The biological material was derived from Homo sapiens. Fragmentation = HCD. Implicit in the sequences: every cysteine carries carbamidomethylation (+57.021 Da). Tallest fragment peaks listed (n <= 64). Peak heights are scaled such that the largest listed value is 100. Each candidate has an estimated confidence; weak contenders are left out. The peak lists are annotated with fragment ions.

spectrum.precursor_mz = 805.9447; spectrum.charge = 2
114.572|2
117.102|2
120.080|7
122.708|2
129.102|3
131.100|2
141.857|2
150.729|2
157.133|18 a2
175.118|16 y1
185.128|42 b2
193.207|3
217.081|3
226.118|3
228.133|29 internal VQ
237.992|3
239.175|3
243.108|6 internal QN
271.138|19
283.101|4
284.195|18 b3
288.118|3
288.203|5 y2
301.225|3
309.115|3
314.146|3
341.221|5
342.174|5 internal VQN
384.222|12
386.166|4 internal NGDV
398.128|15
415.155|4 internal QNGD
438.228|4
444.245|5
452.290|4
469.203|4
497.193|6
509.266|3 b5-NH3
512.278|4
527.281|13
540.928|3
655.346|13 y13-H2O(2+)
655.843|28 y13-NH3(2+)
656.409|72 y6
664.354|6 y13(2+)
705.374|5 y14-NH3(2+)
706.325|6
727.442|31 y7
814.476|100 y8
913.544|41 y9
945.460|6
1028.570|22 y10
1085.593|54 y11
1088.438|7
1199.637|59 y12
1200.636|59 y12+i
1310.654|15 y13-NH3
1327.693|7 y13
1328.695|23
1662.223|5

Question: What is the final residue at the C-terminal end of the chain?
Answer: It is arginine (R).

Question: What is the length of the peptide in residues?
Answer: A total of 16 residues.

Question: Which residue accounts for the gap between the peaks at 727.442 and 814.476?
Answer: The separation is 87.034, consistent with serine (S) at residue mass 87.032.

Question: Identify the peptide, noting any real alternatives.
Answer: ALVQNGDVSAPSAILR - confident